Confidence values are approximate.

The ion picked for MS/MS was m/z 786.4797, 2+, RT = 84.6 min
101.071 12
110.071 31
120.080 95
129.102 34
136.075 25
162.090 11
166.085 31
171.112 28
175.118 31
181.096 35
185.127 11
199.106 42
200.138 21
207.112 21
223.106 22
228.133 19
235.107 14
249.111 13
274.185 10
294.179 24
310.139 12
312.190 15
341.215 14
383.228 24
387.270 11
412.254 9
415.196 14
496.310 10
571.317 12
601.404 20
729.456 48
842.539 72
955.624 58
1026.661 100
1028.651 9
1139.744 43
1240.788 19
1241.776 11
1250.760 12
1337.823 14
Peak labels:
175.118: y1 +R
274.185: y2 +V
387.270: y3 +L
601.404: y5 +TL
729.456: y6 +Q
842.539: y7 +L
955.624: y8 +L
1026.661: y9 +A
1139.744: y10 +I
1240.788: y11 +T
235.107: b2 +FS
415.196: b4-H2O
207.112: a2
171.112: PT-CO internal
181.096: PT-H2O internal
185.127: IA internal
199.106: PT internal
294.179: PTI-H2O internal
312.190: PTI internal
383.228: PTIA internal
496.310: PTIAL internal
101.071: imm. Q
120.080: imm. F
First choice: FSPTIALLQTLLVR
Confidence in the match: 0.99
Modifications: none; Explained intensity: 71%; Bond coverage: 11 of 13; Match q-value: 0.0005; Neutral mass: 1570.945 Da; Residues whose order the peaks leave open: F1-S2, T10-L11

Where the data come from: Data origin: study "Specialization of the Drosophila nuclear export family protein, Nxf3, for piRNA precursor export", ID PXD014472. Sample organism: Drosophila melanogaster. Recorded for this sample: strain: w1118; material: ovary; genotype: wild type (control); time: 3-5 days old; treatment: Nxf3 immunoprecipitation; extract: anti-Nxf3 immunoprecipitate, on-bead trypsin digest. Proteins were digested with trypsin. MS instrument: Q Exactive HF | fragmentation: HCD.